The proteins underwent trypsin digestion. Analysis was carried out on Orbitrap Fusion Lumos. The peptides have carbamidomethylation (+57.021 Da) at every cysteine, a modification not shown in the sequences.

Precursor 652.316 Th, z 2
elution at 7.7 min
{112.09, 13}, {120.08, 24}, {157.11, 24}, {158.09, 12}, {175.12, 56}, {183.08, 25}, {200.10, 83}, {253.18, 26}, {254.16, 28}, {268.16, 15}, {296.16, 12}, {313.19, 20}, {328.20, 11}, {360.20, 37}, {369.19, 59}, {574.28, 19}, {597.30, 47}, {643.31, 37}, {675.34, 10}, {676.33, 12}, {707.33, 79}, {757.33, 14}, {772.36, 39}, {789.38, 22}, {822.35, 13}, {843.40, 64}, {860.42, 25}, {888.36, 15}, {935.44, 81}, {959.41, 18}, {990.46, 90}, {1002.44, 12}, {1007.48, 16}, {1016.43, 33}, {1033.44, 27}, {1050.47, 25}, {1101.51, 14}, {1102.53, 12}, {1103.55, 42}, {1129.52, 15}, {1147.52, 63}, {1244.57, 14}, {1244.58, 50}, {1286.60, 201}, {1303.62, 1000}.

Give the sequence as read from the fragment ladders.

The uncharged mass of the precursor at m/z 652.316 (2+) is 1302.617 Da.

Here is the y series, read from the C-terminus and starting from water plus a proton (19.018):
y1 175.12: +156.10 = R
y? 707.33: +532.21 = an unread stretch
y? 822.35: +115.02 = D
y? 935.44: +113.09 = L/I
y? 1050.47: +115.03 = D
y? 1147.52: +97.05 = P
Delta (MH+ - last y): 156.10 = R

From the N-terminus, the b series, with one proton (1.007) as its origin:
b2 254.16: +253.15 = a gap that fits P + R (order open)
b3 369.19: +115.03 = D
b5 597.30: +228.11 = a gap that fits D + L/I, or E + V, or M + P (order open)
b6 757.33: +160.03 = C(+57.02)
b7 888.36: +131.03 = M
b8 959.41: +71.05 = A
b9 1016.43: +57.02 = G
b10 1129.52: +113.09 = L/I
MH+ minus water minus the last b ion: 156.09 = R

The assignment is RPDLDCMAGLR, and calculation gives its mass as 1302.617 Da. The masses do not tell L from I, so that choice is not read from the ladders.

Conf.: 99%
Peak identities: 112.09 -> R-NH3 immonium, 157.11 -> y(1)-H2O, 158.09 -> y(1)-NH3, 175.12 -> y(1), 254.16 -> b(2), 328.20 -> y(3)-NH3, 369.19 -> b(3), 597.30 -> b(5), 643.31 -> prec-H2O++, 707.33 -> y(6), 757.33 -> b(6), 822.35 -> y(7), 888.36 -> b(7), 935.44 -> y(8), 959.41 -> b(8), 1016.43 -> b(9), 1033.44 -> y(9)-NH3, 1050.47 -> y(9), 1101.51 -> a(10), 1129.52 -> b(10), 1147.52 -> y(10), 1303.62 -> prec